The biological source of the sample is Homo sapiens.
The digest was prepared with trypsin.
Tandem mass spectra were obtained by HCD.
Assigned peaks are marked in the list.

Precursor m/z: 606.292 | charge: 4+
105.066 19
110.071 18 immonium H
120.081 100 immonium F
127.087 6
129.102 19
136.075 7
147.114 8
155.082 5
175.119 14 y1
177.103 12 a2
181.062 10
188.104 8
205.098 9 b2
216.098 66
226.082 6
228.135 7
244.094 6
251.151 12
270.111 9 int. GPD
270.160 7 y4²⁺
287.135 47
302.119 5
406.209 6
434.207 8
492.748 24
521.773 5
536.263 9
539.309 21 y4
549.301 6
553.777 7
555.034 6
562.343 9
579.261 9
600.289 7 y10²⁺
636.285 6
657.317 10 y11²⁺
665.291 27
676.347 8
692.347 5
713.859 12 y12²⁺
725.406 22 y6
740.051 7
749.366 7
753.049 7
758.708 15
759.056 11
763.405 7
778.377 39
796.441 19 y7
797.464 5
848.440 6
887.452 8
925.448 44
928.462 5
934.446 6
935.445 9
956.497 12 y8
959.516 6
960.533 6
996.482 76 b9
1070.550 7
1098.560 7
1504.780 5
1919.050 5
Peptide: FGPDTQ[Deamidated]HLVLNENC[Carbamidomethyl]ASVHNLR, fairly high
Modifications: deamidation on Q6 and carbamidomethylation on C14
Elemental formula: C103H160N32O34S
Monoisotopic mass: 2421.1495 Da
Intensity explained: 37%
Cleavages seen: 9 of 20
Protein: Zinc phosphodiesterase ELAC protein 2 (ELAC2, Q9BQ52)
Protein's organism: Homo sapiens
Residues whose order the peaks leave open: F1-G2, P3-V9, E12-N13, S16-V17, H18-L20